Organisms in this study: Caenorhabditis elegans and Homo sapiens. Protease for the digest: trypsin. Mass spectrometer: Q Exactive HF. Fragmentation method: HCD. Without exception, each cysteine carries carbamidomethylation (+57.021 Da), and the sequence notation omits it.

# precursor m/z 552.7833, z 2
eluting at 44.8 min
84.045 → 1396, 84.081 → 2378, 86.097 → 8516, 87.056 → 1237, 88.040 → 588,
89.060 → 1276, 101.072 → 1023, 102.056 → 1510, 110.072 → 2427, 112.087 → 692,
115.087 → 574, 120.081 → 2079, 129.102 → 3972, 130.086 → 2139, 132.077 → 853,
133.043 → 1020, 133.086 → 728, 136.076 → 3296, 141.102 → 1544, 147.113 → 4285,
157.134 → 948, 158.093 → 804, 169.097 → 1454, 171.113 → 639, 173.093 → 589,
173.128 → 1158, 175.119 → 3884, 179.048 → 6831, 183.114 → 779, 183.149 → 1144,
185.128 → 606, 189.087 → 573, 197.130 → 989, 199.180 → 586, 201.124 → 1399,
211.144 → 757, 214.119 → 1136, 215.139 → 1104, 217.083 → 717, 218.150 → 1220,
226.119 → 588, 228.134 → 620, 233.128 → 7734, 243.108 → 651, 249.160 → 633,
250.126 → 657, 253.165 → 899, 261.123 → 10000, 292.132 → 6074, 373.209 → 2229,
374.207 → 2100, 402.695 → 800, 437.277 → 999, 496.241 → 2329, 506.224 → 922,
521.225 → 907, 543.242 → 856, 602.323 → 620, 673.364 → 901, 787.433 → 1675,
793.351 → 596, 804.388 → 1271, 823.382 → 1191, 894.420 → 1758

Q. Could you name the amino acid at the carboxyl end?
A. K, lysine.

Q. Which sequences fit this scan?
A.
1) LPAGTEYPEK [very strong, 99%]

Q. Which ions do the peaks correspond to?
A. 147.113: y1 | 373.209: y3 | 823.382: y7 | 894.420: y8 | 496.241: y9++ | 211.144: b2 | 129.102: y1-H2O | 130.086: y1-NH3 | 183.149: a2 | 226.119: int PAG | 84.045: imm(E-H2O) | 84.081: imm(K-NH3) | 86.097: imm(L/I) | 102.056: imm(E) | 136.076: imm(Y)

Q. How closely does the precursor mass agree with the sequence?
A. The calculated m/z is 552.7822, so the error is +2.0 ppm.